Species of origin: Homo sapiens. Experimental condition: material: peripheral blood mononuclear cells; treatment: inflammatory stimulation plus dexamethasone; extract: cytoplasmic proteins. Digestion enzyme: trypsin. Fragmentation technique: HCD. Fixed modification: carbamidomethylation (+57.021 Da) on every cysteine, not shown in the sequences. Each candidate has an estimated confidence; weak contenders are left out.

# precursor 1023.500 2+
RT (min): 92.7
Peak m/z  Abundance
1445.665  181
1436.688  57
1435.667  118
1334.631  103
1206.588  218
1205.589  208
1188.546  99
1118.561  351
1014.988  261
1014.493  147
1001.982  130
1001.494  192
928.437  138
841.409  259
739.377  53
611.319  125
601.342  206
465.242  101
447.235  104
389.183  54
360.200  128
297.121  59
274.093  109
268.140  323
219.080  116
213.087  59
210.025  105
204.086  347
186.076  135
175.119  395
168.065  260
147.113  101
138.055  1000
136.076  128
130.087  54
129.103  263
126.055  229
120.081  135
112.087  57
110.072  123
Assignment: [Gln->pyro-Glu]-QRITETESPYQELQGQR - 99%
Mods: cyclisation to pyroglutamate on the N-terminus
Chemical formula: C86H136N26O32
Calculated monoisotopic mass: 2044.9814 Da
Explained intensity: 50%
Source protein: TYRO protein tyrosine kinase-binding protein (TYROBP, O43914)
Location: 82-98
Taxon: Homo sapiens
Stretches of unproven order: Q1-R2, I3-E5, P9-Y10, Q11-E12, L13-Q14, G15-Q16
Labelled peaks: 175.12 = y1, 1118.56 = y9, 268.14 = b2, 1014.99 = p-NH3^2, 841.41 = b7, 1206.59 = y10 13C, 1205.59 = y10, 601.34 = y5, 1445.67 = b12, 1014.49 = p-H2O^2, 928.44 = b8, 136.08 = Y immonium, 360.20 = y3, 611.32 = b5, 1435.67 = y12, 1334.63 = y11, 465.24 = b4-NH3, 1188.55 = b10, 112.09 = R-NH3 immonium, 389.18 = int. PYQ